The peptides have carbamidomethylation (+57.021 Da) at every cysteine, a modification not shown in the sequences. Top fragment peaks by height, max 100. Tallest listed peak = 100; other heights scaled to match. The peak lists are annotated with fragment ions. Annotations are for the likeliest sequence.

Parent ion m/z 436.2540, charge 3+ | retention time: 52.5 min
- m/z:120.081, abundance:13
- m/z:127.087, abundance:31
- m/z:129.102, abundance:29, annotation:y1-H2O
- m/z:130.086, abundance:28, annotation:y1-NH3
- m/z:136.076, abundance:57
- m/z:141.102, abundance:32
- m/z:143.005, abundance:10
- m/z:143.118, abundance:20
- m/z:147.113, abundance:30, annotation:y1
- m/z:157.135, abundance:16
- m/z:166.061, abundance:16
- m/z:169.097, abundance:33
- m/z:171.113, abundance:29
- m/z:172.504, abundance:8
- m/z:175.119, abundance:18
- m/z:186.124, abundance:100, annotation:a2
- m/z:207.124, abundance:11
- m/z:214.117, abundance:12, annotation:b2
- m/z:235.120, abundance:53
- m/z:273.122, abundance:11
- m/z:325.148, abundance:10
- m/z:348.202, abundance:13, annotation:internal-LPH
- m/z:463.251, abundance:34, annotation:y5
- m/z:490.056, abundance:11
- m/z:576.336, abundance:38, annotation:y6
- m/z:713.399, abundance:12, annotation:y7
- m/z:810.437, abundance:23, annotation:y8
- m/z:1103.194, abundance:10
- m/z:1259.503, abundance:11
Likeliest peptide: NVVALPHIGSATK 99%
Theoretical neutral mass: 1305.7405 Da | Intensity explained: 44% | Backbone bonds with an ion: 6 of 12 | Precursor neutral mass: 1305.740 Da | Order taken from the database: N1-V2, V3-L5, G9-T12

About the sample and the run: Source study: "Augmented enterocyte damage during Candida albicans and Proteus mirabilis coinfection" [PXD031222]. Species listed for the study: Candida albicans and Proteus mirabilis HI4320. Experimental condition: strain: HI4320; medium: KBM cell culture medium; treatment: none (unconditioned medium); time: 5 h. The sample was digested using trypsin. Measured on Q Exactive HF.